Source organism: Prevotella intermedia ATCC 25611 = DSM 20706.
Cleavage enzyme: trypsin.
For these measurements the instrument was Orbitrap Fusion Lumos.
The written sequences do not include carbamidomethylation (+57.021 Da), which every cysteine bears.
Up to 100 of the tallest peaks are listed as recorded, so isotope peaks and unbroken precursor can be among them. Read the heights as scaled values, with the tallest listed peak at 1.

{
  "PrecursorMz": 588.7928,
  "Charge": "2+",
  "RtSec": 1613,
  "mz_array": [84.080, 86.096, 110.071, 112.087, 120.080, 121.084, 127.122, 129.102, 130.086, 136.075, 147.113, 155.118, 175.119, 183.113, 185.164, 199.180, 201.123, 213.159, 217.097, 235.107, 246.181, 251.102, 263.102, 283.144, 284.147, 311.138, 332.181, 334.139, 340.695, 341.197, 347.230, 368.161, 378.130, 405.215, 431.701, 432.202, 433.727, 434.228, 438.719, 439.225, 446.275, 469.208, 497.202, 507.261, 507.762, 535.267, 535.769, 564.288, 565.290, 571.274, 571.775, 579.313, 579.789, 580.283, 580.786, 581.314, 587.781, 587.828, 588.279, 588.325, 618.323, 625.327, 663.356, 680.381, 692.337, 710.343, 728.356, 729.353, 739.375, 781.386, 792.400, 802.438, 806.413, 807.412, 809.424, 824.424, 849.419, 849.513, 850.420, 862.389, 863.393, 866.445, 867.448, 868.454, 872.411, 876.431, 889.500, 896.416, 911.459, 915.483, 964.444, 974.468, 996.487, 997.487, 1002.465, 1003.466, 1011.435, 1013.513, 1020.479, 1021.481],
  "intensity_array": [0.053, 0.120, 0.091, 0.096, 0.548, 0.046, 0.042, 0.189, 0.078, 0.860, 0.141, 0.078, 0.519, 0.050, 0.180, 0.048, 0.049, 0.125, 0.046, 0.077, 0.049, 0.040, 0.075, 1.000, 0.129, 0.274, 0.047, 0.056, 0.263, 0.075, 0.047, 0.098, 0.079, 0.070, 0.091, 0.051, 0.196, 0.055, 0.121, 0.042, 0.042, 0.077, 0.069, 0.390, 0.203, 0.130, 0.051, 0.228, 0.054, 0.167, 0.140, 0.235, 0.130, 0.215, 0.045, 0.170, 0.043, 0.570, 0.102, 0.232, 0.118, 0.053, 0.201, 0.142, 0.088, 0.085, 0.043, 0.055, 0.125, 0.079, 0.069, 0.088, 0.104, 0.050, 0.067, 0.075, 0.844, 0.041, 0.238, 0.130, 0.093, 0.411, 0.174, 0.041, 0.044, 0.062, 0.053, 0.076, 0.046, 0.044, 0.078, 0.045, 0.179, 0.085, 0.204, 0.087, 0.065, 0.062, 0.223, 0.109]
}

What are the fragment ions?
[(175.119, "y1"), (581.314, "y4"), (680.381, "y5"), (340.695, "y5(2+)"), (809.424, "y6"), (405.215, "y6(2+)"), (866.445, "y7"), (433.727, "y7(2+)"), (1013.513, "y8"), (507.261, "y8(2+)"), (311.138, "b2"), (368.161, "b3"), (497.202, "b4"), (1002.465, "b8"), (564.288, "y4-NH3"), (663.356, "y5-NH3"), (332.181, "y5-NH3(2+)"), (792.400, "y6-NH3"), (849.419, "y7-NH3"), (996.487, "y8-NH3"), (283.144, "a2"), (469.208, "a4"), (974.468, "a8"), (579.789, "p-H2O(2+)"), (580.283, "p-NH3(2+)"), (251.102, "SY internal"), (334.139, "FGE internal"), (112.087, "imm. R-NH3"), (120.080, "imm. F"), (136.075, "imm. Y"), (121.084, "imm. F M+1"), (284.147, "a2 M+1"), (341.197, "y5(2+) M+1"), (434.228, "y7(2+) M+1"), (507.762, "y8(2+) M+1"), (565.290, "y4-NH3 M+1"), (580.786, "p-NH3(2+) M+1"), (850.420, "y7-NH3 M+1"), (867.448, "y7 M+1"), (868.454, "y7 M+2"), (997.487, "y8-NH3 M+1"), (1003.466, "b8 M+1")]

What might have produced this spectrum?
1. YFGEVSYRR (confidence 99%)

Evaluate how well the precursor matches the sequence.
Theory gives m/z 588.7935; the error is then -1.1 ppm.

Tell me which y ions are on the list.
y1, y4, y5, y6, y7 and y8.